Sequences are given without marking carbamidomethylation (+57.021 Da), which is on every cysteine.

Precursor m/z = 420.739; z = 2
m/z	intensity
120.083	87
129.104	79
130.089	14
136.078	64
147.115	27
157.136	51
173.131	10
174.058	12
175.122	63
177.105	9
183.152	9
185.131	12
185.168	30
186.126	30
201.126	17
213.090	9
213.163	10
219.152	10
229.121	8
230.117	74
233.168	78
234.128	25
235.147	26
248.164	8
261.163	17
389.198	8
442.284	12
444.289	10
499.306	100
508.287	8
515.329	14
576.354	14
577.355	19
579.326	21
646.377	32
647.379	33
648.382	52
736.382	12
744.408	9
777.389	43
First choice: AAAANIVPN
Probability correct: 0.50
Other candidates: something unlisted (confidence 0.50)
Marked peaks:
120.083	87	?
129.104	79	?
130.089	14	?
136.078	64	?
147.115	27	?
157.136	51	?
173.131	10	?
174.058	12	?
175.122	63	?
177.105	9	?
183.152	9	?
185.131	12	?
185.168	30	?
186.126	30	a_3
201.126	17	?
213.090	9	y_2-NH3
213.163	10	?
219.152	10	?
229.121	8	?
230.117	74	y_2
233.168	78	?
234.128	25	?
235.147	26	?
248.164	8	?
261.163	17	?
389.198	8	?
442.284	12	?
444.289	10	?
499.306	100	?
508.287	8	?
515.329	14	?
576.354	14	?
577.355	19	?
579.326	21	?
646.377	32	?
647.379	33	?
648.382	52	?
736.382	12	?
744.408	9	?
777.389	43	?

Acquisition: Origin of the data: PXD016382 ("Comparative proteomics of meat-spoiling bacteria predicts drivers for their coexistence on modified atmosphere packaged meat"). Sample conditions: material: bacterial cells; medium: meat simulation medium; time: exponential growth phase. The enzyme used for digestion was trypsin. Instrument and fragmentation method: Q Exactive HF-X, HCD.